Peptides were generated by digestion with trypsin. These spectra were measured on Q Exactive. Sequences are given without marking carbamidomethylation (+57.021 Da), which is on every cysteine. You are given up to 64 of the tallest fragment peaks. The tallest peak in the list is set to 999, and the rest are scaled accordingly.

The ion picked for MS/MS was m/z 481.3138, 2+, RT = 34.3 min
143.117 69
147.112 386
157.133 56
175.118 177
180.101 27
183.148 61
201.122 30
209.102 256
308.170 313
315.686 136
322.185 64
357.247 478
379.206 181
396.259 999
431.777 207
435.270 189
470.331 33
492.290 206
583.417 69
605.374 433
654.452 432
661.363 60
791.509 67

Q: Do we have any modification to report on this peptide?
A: No, there is none to report.

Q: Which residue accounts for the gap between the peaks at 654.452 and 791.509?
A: Delta = 137.057; match: histidine (H) (residue mass 137.059).

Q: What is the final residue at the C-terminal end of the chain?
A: Lysine [K].

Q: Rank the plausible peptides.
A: VAHAILPIK 0.99

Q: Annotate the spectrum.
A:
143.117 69 a2
147.112 386 y1
157.133 56 ?
175.118 177 ?
180.101 27 ?
183.148 61 ?
201.122 30 ?
209.102 256 int(AH)
308.170 313 b3
315.686 136 ?
322.185 64 int(HAI)
357.247 478 y3
379.206 181 b4
396.259 999 y7++
431.777 207 y8++
435.270 189 int(HAIL)
470.331 33 y4
492.290 206 b5
583.417 69 y5
605.374 433 b6
654.452 432 y6
661.363 60 ?
791.509 67 y7

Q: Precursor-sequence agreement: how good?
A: The m/z should be 481.3133 in theory, so the error is +1.0 ppm.

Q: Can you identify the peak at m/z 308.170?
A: The peak at m/z 308.170 is the ion b3, which here means the first 3 residues (VAH), charge 1+.

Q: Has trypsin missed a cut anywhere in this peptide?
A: No, none.